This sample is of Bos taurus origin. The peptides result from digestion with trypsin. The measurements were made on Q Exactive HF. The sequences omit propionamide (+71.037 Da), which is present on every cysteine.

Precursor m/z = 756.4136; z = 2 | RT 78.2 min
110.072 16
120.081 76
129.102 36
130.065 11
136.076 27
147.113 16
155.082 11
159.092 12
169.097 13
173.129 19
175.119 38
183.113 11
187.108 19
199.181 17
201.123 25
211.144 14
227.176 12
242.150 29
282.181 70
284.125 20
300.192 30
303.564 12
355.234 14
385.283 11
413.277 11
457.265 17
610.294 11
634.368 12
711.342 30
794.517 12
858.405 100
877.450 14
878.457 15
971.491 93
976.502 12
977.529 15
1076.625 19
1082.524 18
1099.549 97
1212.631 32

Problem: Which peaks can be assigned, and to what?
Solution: 175.119 = y1, 610.294 = y5, 711.342 = y6, 858.405 = y7, 971.491 = y8, 1099.549 = y9, 1212.631 = y10, 187.108 = b2, 300.192 = b3, 413.277 = b4, 1082.524 = y9-NH3, 169.097 = b2-H2O, 282.181 = b3-H2O, 385.283 = a4, 173.129 = int SI-CO, 183.113 = int SI-H2O, 199.181 = int II-CO, 201.123 = int SI, 227.176 = int II, 242.150 = int IQ, 355.234 = int IIQ, 120.081 = Imm-F, 136.076 = Imm-Y

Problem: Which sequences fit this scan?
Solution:
* VSIIQLFTNASYR (confidence 99%)